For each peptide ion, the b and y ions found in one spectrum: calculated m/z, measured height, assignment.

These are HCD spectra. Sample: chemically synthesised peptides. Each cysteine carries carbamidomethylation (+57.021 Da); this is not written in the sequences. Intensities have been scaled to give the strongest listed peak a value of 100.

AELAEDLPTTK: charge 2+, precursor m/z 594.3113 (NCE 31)
147.113: 18 y1
201.087: 100 b2
248.160: 7 y2
314.171: 39 b3
349.208: 4 y3
385.208: 7 b4
446.261: 64 y4
494.271: 4 y9^2
559.345: 29 y5
674.372: 29 y6
742.362: 7 b7
803.415: 58 y7
874.452: 73 y8
987.536: 39 y9

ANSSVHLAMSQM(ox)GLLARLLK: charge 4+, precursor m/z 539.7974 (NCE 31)
147.113: 73 y1
186.087: 61 b2
260.197: 15 y2
357.255: 8 y6^2
373.281: 4 y3
413.797: 4 y7^2
415.916: 5 y11^3
442.308: 23 y8^2
515.826: 30 y9^2
529.382: 6 y4
566.657: 53 y15^3
579.855: 7 y10^2
599.679: 8 y16^3
600.419: 46 y5
623.371: 53 y11^2
657.701: 100 y18^3
688.891: 31 y12^2
695.715: 34 y19^3
709.363: 7 b7
713.503: 84 y6
724.410: 79 y13^2
780.400: 8 b8
780.952: 58 y14^2
826.587: 13 y7
849.481: 40 y15^2
883.609: 52 y8
1030.644: 14 y9

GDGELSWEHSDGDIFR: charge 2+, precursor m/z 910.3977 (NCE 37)
173.056: 26 b2
175.119: 66 y1
230.077: 41 b3
322.187: 17 y2
359.120: 30 b4
435.271: 94 y3
472.204: 4 b5
473.723: 13 y8^2
538.244: 6 y9^2
550.298: 2 y4
559.236: 4 b6
607.320: 100 y5
631.283: 2 y10^2
674.799: 3 y11^2
722.347: 18 y6
731.341: 2 y12^2
745.315: 2 b7
809.379: 58 y7
946.438: 52 y8
1011.417: 3 b9
1075.480: 26 y9
1261.560: 11 y10
1348.592: 11 y11

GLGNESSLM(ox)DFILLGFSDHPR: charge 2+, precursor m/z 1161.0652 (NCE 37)
171.113: 9 b2
175.119: 27 y1
272.172: 41 y2
409.231: 100 y3
611.290: 7 y5
758.358: 8 y6
758.368: 8 b8
815.379: 64 y7
928.464: 45 y8
1041.548: 50 y9
1154.632: 19 y10
1301.700: 18 y11
1416.727: 16 y12

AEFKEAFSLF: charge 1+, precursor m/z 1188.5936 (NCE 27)
201.087: 13 b2
348.155: 23 b3
476.250: 46 b4
605.293: 69 b5
676.330: 100 b6
823.398: 97 b7
841.445: 22 y7
910.430: 47 b8
988.514: 25 y8
1023.515: 75 b9